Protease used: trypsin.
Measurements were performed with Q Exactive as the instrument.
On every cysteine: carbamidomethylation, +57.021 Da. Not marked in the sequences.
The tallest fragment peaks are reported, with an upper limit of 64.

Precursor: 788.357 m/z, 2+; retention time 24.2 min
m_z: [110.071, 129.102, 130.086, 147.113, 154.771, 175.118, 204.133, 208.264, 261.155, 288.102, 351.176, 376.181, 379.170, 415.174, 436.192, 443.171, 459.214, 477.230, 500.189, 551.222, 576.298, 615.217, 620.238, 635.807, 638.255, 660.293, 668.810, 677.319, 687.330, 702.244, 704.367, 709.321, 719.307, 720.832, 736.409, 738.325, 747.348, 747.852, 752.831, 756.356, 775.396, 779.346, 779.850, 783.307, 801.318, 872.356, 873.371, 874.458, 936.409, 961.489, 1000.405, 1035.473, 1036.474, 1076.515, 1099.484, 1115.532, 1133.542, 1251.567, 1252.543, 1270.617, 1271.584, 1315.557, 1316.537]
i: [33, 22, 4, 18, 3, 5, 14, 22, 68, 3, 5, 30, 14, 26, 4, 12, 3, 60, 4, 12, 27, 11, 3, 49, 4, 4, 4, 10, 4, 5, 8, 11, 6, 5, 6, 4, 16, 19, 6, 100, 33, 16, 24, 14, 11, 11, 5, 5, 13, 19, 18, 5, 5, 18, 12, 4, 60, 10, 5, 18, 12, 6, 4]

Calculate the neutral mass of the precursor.
From (m/z − 1.00728) × 2 we get 1574.699 Da.

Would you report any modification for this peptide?
Yes, specifically oxidation on M3.

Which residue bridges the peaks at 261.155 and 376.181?
The residue matching the gap of 115.026 is aspartate (D), residue mass 115.027.

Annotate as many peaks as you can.
mz,ion
110.071,imm H
129.102,y1-H2O
130.086,y1-NH3
147.113,y1
204.133,y2
261.155,y3
288.102,b3-H2O
376.181,y4
379.170,b4-CH4SO
415.174,a4
436.192,b5-CH4SO
443.171,b4
459.214,y5-H2O
477.230,y5
500.189,b5
551.222,b6-CH4SO
576.298,y6
615.217,b6
635.807,y13++
638.255,b7-CH4SO
677.319,y14-CH4SO++
687.330,y7-NH3
702.244,b7
704.367,y7
709.321,y14++
752.831,y15++
756.356,precursor-CH4SO++
775.396,y8
779.346,precursor-H2O++
779.850,precursor-NH3++
783.307,b8-H2O
801.318,b8
872.356,b9
874.458,y9
936.409,b10-CH4SO
961.489,y10
1000.405,b10
1076.515,y11
1099.484,b11
1115.532,y12-H2O
1133.542,y12
1270.617,y13
1315.557,b13

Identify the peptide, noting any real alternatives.
ASM[+15.9949]HGDSVAQVTDGGK
Confidence in the match: high, 99%
Other contenders: -

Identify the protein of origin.
Phage shock protein A (RAM_32210, A0A9R0P280), residues 236 to 251.